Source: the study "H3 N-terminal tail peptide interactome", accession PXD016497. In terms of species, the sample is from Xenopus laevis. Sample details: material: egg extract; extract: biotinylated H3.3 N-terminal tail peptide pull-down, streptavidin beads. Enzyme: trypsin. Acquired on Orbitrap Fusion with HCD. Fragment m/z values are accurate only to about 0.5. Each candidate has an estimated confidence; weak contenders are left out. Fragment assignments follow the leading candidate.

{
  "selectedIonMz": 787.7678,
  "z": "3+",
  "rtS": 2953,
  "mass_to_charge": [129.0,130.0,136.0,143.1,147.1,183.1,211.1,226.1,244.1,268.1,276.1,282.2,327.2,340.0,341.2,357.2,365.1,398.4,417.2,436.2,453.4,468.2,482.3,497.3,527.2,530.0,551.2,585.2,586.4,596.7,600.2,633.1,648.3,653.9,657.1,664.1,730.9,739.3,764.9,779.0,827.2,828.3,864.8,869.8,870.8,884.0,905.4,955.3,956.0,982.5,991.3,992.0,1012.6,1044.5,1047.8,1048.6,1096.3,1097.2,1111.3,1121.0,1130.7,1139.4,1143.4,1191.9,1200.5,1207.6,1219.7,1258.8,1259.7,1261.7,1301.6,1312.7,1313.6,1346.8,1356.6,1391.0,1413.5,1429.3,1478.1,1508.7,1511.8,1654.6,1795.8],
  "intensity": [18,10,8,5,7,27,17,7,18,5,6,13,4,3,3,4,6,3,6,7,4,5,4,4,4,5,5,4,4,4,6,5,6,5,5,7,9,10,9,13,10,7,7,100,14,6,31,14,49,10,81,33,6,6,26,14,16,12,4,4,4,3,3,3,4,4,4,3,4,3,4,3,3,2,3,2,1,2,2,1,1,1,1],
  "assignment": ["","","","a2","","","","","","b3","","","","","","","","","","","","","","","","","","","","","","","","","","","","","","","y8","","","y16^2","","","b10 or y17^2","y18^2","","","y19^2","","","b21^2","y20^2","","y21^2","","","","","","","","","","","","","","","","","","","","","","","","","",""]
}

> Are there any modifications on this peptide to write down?
No.

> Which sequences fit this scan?
AVPLATAPIAEQRTDNVPAATVR
Probability correct: 99%

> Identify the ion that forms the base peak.
m/z 869.8 corresponds to y16^2, i.e. the last 16 residues (PIAEQRTDNVPAATVR), charge 2+.

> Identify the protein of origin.
Coatomer subunit gamma (copg1.S, A0A974HM99), residues 578 to 600.

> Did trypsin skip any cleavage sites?
It contains 1, located after R13.